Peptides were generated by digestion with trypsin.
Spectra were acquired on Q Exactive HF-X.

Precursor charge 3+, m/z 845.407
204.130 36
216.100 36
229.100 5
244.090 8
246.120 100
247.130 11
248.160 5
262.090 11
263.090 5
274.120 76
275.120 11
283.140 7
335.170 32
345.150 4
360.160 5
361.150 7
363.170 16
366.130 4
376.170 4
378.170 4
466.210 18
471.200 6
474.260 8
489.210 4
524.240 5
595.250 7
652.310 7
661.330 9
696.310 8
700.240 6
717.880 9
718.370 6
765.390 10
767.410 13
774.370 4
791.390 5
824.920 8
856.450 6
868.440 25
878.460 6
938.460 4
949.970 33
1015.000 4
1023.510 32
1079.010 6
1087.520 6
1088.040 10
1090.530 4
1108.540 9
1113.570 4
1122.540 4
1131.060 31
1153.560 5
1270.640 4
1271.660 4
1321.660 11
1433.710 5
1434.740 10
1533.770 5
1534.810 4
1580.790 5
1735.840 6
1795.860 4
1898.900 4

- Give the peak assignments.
  335.170 -> y3 +MGK, 466.210 -> y4 +M, 595.250 -> y5 +E, 696.310 -> y6 +T, 1108.540 -> y10, 1321.660 -> y12 +GR, 661.330 -> y12(2+), 1434.740 -> y13 +L, 717.880 -> y13(2+), 767.410 -> y14(2+) +V, 824.920 -> y15(2+) +D, 1735.840 -> y16 +S, 868.440 -> y16(2+), 1898.900 -> y17 +Y, 949.970 -> y17(2+), 1023.510 -> y18(2+) +F, 1087.520 -> y19(2+) +Q, 1131.060 -> y20(2+) +S, 274.120 -> b2 +SW, 361.150 -> b3 +S, 489.210 -> b4 +Q, 791.390 -> y7-18, 1090.530 -> y10-18, 1015.000 -> y18-17(2+), 1079.010 -> y19-17(2+), 1122.540 -> y20-17(2+), 471.200 -> b4-18, 246.120 -> a2, 263.090 -> internal MM, 366.130 -> internal YSD

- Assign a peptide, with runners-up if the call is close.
  SWSQFYSDVLGRPTTLTEMMGK - 0.99

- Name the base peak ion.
  Peak m/z 246.120 -> a2: the first 2 residues (SW), charge 1+, minus CO.

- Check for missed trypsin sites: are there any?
  It has none.

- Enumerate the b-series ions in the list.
  b2, b3 and b4.

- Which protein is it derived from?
  UDP-glucuronosyltransferase 2B1 (Ugt2b1, P09875), residues 232 to 253.